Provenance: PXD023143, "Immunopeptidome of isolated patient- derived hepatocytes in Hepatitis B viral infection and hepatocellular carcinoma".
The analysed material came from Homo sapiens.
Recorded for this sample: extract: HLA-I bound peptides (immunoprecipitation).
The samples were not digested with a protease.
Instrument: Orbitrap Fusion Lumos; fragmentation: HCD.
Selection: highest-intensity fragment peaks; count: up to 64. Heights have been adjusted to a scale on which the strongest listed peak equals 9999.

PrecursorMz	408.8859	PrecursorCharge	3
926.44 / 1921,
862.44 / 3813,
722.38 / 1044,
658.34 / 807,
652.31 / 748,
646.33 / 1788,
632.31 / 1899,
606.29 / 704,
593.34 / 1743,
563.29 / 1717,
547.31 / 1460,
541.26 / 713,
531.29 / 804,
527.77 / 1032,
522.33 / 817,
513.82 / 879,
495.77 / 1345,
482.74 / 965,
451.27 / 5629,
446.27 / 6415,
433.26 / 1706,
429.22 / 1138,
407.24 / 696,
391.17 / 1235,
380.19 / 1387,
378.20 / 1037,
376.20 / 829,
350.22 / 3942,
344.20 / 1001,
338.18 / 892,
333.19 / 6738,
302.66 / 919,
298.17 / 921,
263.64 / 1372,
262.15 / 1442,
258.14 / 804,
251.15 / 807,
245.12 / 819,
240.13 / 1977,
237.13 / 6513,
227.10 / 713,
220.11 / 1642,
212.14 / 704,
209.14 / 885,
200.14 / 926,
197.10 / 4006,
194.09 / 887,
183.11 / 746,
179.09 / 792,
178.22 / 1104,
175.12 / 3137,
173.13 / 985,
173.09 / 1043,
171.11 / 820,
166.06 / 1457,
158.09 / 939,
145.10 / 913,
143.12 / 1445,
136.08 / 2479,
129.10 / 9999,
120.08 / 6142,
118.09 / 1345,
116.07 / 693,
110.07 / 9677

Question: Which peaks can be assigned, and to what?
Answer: 175.12 [y1], 262.15 [y2], 333.19 [y3], 446.27 [y4], 593.34 [y5], 722.38 [y6], 926.44 [y8], 527.77 [y9^2], 563.29 [y10^2], 171.11 [b2], 632.31 [b6], 158.09 [y1-NH3], 245.12 [y2-NH3], 862.44 [y8-CH4SO], 495.77 [y9-CH4SO^2], 531.29 [y10-CH4SO^2], 143.12 [a2], 120.08 [imm. F]

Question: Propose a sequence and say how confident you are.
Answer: VAKGM(ox)EFLASR
Certainty: confident, 99%

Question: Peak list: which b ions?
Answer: b2 and b6.